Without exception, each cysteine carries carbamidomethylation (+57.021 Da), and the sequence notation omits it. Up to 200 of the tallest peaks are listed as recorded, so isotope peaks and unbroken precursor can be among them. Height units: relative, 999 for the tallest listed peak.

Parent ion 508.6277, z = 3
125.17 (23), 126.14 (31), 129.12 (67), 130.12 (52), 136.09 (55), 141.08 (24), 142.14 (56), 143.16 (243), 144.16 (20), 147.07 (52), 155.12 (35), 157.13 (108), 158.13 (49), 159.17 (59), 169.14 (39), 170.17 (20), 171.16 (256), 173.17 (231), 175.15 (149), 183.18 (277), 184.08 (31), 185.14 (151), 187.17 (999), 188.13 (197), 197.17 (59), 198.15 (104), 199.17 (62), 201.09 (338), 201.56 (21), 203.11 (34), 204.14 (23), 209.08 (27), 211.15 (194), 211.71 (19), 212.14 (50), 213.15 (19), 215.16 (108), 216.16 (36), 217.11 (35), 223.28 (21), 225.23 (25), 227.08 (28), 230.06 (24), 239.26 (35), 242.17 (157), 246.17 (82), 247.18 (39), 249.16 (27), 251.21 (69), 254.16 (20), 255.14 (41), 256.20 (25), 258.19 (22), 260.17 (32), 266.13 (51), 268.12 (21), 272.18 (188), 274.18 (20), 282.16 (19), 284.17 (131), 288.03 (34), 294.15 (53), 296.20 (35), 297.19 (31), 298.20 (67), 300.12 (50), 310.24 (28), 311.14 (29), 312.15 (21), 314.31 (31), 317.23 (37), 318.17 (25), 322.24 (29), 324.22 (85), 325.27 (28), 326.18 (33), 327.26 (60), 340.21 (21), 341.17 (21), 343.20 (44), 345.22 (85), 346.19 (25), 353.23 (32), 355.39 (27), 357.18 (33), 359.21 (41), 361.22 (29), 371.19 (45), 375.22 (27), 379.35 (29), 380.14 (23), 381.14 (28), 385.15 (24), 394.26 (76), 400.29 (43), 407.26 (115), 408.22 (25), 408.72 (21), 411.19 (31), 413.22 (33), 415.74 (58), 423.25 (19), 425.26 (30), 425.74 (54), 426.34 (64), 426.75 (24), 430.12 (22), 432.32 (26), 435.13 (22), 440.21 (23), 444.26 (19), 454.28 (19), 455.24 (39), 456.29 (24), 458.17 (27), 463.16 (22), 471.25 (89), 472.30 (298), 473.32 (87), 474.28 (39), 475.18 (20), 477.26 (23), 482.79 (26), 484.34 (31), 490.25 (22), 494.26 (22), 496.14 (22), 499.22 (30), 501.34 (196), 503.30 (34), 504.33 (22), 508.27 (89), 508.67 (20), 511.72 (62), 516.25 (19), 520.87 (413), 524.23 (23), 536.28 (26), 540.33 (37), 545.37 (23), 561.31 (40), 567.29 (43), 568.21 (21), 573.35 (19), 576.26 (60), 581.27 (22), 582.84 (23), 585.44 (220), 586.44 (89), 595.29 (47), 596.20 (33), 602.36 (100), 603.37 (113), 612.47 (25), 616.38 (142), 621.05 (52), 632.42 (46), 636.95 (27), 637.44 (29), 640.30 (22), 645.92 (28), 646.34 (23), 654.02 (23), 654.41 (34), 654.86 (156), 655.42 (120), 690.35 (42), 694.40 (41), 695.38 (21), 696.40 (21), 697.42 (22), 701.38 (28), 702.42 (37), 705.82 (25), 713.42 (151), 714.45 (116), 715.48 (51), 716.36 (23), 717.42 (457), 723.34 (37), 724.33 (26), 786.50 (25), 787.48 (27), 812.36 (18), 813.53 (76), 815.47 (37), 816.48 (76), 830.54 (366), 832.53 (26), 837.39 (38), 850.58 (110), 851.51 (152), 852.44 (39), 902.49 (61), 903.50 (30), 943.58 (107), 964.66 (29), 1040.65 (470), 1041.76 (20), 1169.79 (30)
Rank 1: LGLAEPLLTDTKPR
Certainty: 99%
Alternative assignments: none in contention
Mods: none
Chemical formula: C68H118N18O21
Calculated mass: 1522.8719 Da
Mass error: -7.0 ppm
Backbone bonds with an ion: 13 of 13
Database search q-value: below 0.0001
Precursor neutral mass: 1522.861 Da
Residues whose order the peaks leave open: none
Peaks accounted for: 143.16 [a(2)+], 157.13 [y(1)-H2O+], 171.16 [b(2)+], 175.15 [y(1)+], 201.09 [y(3)++], 272.18 [y(2)+], 284.17 [b(3)+], 400.29 [y(3)+], 471.25 [y(13)+++], 472.30 [y(8)++], 501.34 [y(4)+], 520.87 [y(9)++], 585.44 [y(10)++], 616.38 [y(5)+], 694.40 [b(7)+], 695.38 [b(7)+ M+1], 717.42 [y(6)+], 830.54 [y(7)+], 943.58 [y(8)+], 1040.65 [y(9)+], 1041.76 [y(9)+ M+1]

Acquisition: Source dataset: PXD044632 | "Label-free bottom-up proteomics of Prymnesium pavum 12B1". Taxon: Prymnesium parvum. Sample conditions: strain: 12B1; material: lyophilized cell pellet; extract: tryptic peptides (urea/SDS lysate). For digestion, trypsin was used. The fragmentation method was HCD, and the measurements were made on Orbitrap Fusion. MS2 resolution: low (0.5 m/z tolerance).